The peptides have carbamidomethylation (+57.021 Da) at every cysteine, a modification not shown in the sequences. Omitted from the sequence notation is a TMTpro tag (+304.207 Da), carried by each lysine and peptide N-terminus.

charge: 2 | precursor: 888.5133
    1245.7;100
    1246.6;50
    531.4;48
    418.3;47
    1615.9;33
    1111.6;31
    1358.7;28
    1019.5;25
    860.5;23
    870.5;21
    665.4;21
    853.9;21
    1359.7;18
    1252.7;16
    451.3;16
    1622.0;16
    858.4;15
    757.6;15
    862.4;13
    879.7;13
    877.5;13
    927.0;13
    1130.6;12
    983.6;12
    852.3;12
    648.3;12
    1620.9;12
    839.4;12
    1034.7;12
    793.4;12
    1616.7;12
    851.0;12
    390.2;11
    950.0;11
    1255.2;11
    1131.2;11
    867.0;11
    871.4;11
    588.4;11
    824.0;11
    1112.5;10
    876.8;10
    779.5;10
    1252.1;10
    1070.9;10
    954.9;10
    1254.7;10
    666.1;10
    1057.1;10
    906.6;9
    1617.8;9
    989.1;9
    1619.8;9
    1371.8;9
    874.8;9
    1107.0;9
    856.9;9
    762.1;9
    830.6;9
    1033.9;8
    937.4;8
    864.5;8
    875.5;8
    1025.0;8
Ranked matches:
* LLPELLQPYTER | confident
Theoretical neutral mass: 1775.0154 Da; Precursor error: -1.9 ppm; Intensity explained: 50%; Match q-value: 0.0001; Protein: Bifunctional coenzyme A synthase (COASY, Q13057); Location: 236-247; Organism: Homo sapiens; Observed mass: 1775.012 Da
Peak identities: 665.4 y5 | 793.4 y6 | 906.6 y7 | 1019.5 y8 | 1245.7 y10 | 1358.7 y11 | 418.3 b1 | 531.4 b2 | 757.6 b4 | 870.5 b5 | 983.6 b6 | 1111.6 b7 | 1371.8 b9 | 648.3 y5-NH3 | 1130.6 y9-H2O | 390.2 a1 | 879.7 precursor-H2O++ | 871.4 b5 M+1 | 1112.5 b7 M+1 | 1246.6 y10 M+1 | 1359.7 y11 M+1

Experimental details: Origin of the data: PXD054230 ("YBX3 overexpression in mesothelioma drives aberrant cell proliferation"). The sample was taken from Homo sapiens. The sample: material: cultured cells; mixed conditions: mesothelioma patient-derived cell lines 7T, 8T, 13T and healthy primary control cells. The digesting enzyme was trypsin. Acquisition details: instrument Orbitrap Fusion Lumos, fragmentation CID. Expect fragment mass errors of up to 0.5 m/z.